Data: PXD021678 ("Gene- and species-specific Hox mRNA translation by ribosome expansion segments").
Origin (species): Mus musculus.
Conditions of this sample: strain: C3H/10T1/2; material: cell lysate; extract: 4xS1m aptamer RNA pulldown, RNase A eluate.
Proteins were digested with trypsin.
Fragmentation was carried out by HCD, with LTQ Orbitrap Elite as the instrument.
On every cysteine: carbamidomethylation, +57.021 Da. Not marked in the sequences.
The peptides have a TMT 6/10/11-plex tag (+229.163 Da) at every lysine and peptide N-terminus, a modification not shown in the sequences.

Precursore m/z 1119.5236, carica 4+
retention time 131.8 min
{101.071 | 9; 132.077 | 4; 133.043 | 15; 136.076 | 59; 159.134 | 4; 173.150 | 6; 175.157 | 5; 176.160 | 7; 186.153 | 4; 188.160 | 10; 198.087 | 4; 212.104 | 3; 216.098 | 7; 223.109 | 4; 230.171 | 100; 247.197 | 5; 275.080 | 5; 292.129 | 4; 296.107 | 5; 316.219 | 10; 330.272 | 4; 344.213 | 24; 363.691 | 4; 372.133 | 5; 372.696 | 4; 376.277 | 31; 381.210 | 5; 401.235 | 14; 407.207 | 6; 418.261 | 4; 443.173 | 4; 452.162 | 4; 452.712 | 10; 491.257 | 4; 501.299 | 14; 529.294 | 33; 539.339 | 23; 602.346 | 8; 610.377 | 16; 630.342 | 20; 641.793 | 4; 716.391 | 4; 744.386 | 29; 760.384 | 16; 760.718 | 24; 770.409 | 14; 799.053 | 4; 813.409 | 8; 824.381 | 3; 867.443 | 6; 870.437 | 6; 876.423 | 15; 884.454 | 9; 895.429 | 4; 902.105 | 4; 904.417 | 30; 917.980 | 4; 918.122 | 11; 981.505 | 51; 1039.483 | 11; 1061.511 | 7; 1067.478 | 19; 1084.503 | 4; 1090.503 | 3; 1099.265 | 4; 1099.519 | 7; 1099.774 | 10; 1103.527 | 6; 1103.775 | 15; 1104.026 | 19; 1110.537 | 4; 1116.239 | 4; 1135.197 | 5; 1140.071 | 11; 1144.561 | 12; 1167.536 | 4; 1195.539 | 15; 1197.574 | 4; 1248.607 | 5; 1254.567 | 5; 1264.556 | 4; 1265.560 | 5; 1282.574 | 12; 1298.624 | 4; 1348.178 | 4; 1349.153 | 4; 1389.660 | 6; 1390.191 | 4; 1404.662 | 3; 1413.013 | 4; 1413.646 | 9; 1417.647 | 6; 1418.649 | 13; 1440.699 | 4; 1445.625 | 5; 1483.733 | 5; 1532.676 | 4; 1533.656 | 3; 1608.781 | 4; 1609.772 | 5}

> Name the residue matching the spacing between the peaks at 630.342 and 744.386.
The gap equals 114.044 and corresponds to asparagine (N), which has a residue mass of 114.043.

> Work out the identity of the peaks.
ion	m/z
y1 +K	376.277
y2 +Y	539.339
y3 +A	610.377
y4 +C	770.409
y5 +N	884.454
y6 +P	981.505
y6++	491.257
y7 +Y	1144.561
y15++	1140.071
y15+++	760.384
y16++ +D	1197.574
y19++ +SIT	1348.178
b1 +N	344.213
b2 +G	401.235
b3 +Q	529.294
b4 +T	630.342
b5 +N	744.386
b6 +C	904.417
b7 +Y	1067.478
b8 +Q	1195.539
b9 +S	1282.574
b10 +Y	1445.625
b11 +S	1532.676
b9-H2O	1264.556
a1	316.219
a3	501.299
a4	602.346
a5	716.391
a6	876.423
a7	1039.483
a10	1417.647
p-CH4SO++++	1103.527
internal-TN-H2O	198.087
internal-PN	212.104
internal-TN	216.098
internal-NC	275.080
internal-YQ	292.129
internal-PNC	372.133
internal-PNCA	443.173
internal-CYQ	452.162
Imm-Q	101.071
Imm-C(cam)	133.043
Imm-Y	136.076
tag ion	230.171
y15+++ iso1	760.718
p-CH4SO++++ iso1	1103.775
p-CH4SO++++ iso2	1104.026
b9-H2O iso1	1265.560

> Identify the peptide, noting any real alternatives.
{"NGQTNCYQSYSTM(+15.99)SITDCRETGSSKYPNCAYK": 0.99}

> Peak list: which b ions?
b1, b2, b3, b4, b5, b6, b7, b8, b9, b10 and b11.

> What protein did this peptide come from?
Ribonuclease pancreatic (RNASE1, P61823, Bos taurus), residues 93 to 124.

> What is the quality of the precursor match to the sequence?
Computed m/z 1119.5208, giving +2.5 ppm error.

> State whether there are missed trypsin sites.
Yes; the enzyme missed 2, after R19 and K25.